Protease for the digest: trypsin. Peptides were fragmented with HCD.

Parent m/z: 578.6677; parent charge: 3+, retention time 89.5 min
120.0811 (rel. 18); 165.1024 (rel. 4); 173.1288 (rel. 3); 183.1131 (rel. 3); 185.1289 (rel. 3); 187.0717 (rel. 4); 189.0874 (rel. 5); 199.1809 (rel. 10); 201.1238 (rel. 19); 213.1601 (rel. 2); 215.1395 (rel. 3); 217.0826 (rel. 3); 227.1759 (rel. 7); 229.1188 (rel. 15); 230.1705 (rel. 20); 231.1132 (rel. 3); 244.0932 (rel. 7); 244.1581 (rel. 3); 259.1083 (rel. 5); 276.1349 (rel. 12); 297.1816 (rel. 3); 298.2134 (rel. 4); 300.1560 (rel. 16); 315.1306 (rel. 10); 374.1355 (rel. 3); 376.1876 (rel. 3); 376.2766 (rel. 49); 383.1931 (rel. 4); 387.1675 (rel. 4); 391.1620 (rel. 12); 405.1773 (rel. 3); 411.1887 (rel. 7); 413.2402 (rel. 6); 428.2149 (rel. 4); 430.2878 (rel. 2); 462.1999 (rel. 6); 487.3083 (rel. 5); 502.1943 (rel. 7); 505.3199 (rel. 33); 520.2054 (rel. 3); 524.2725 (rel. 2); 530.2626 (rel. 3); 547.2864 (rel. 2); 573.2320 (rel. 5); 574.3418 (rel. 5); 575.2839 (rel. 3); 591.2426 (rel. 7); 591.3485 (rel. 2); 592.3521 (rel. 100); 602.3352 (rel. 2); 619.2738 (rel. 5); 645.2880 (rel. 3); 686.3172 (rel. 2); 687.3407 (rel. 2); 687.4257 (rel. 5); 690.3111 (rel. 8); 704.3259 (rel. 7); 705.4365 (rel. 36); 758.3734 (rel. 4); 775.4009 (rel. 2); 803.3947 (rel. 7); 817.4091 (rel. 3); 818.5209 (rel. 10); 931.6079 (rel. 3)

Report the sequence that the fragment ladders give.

Charge 3+ and m/z 578.6677 put the neutral mass of the precursor at 1732.981 Da.

Reading the y ions from the C-terminus, with water plus a proton (19.018) as the start:
y1 376.2766: +357.2588 = K(+229.16)
y2 505.3199: +129.0433 = E
y3 592.3521: +87.0322 = S
y4 705.4365: +113.0844 = L/I
y5 818.5209: +113.0844 = L/I
y6 931.6079: +113.0870 = L/I
MH+ - last y ion: 802.38 = residues not identified by this step

b ladder as read from the N-terminus, with a proton (1.007) as the base:
b2 229.1188: +228.1115 = possibly D + L/I, or E + V, or M + P (order not shown)
b3 376.1876: +147.0688 = F
b5 619.2738: +243.0862 = possibly D + Q, or E + N, or G + W (order not shown)
b6 690.3111: +71.0373 = A
b7 803.3947: +113.0836 = L/I

These steps get as far as (228.1115 Da)F(243.0862 Da)ALLLLSEK(tmt), leaving the gaps open. L = Leu or Ile.

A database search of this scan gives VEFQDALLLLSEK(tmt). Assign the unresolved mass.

Gap 228.1115 -> VE (228.111)
Gap 243.0862 -> QD (243.086)
The whole peptide comes to 1732.981 Da, against 1732.981 measured.

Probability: 0.99
Fragment annotation:
| m/z | ion |
|---|---|
| 120.0811 | immonium F |
| 185.1289 | int. AL |
| 187.0717 | int. DA |
| 189.0874 | int. SE-CO |
| 199.1809 | int. LL-CO |
| 201.1238 | a2+ |
| 217.0826 | int. SE |
| 227.1759 | int. LL |
| 229.1188 | b2+ |
| 230.1705 | tag ion |
| 244.0932 | int. QD |
| 244.1581 | y2-H2O++ |
| 276.1349 | int. FQ |
| 298.2134 | int. ALL |
| 300.1560 | int. DAL |
| 315.1306 | int. QDA |
| 376.1876 | b3+ |
| 376.2766 | y1+ |
| 387.1675 | int. EFQ-H2O |
| 391.1620 | int. FQD |
| 405.1773 | int. EFQ |
| 413.2402 | int. DALL |
| 428.2149 | int. QDAL |
| 462.1999 | int. FQDA |
| 487.3083 | y2-H2O+ |
| 505.3199 | y2+ |
| 520.2054 | int. EFQD |
| 574.3418 | y3-H2O+ |
| 592.3521 | y3+ |
| 619.2738 | b5+ |
| 687.4257 | y4-H2O+ |
| 690.3111 | b6+ |
| 705.4365 | y4+ |
| 775.4009 | a7+ |
| 803.3947 | b7+ |
| 818.5209 | y5+ |
| 931.6079 | y6+ |